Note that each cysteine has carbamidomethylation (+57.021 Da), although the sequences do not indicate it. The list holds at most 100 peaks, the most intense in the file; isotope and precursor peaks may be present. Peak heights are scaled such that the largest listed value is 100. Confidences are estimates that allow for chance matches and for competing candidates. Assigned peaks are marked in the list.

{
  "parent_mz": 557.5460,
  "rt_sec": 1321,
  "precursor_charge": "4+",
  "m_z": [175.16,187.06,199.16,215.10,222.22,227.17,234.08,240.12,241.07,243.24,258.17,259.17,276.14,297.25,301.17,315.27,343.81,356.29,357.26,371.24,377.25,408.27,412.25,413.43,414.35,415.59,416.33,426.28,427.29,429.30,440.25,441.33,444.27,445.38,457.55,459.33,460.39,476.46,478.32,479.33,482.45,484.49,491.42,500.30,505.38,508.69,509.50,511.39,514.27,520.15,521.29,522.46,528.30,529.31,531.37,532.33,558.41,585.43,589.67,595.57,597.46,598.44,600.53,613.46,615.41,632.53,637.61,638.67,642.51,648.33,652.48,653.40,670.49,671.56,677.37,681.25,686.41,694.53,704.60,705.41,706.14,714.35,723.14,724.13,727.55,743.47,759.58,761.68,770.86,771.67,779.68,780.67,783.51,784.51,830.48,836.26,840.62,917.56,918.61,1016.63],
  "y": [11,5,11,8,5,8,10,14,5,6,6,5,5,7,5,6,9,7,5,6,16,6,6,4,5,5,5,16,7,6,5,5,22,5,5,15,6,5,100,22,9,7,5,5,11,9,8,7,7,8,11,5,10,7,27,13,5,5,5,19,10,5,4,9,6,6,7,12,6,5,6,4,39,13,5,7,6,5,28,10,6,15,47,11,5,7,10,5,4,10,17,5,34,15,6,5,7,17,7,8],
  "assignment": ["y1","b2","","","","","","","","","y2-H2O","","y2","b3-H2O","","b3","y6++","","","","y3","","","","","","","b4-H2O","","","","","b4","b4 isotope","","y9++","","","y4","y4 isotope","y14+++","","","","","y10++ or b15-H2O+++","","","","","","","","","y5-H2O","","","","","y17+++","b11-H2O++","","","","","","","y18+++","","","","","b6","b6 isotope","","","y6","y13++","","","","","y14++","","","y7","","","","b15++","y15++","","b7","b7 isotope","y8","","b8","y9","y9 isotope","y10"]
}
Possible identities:
  GEKELLIGNEKVSSGHATTTR (0.99)
PTMs: none; Molecular formula: C93H159N29O34; Calculated mass: 2226.1604 Da; Cleavages seen: 15 of 20; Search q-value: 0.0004; Observed mass: 2226.155 Da; Residues the ladder does not order: G1-E2, N9-K11, H16-A17

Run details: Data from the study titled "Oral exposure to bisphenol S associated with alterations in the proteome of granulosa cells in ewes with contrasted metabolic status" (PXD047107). Material from Ovis aries was analysed. The study examines how chronic oral bisphenol S exposure (0 or 50 µg/kg/day) affects the granulosa cell proteome of ewes on restricted or well-fed diets, in a 2x2 design with 4 pooled biological replicates per group. Digested with trypsin. Mass spectrometer used: LTQ Orbitrap Velos. The fragment scans are low resolution (about ±0.5 m/z).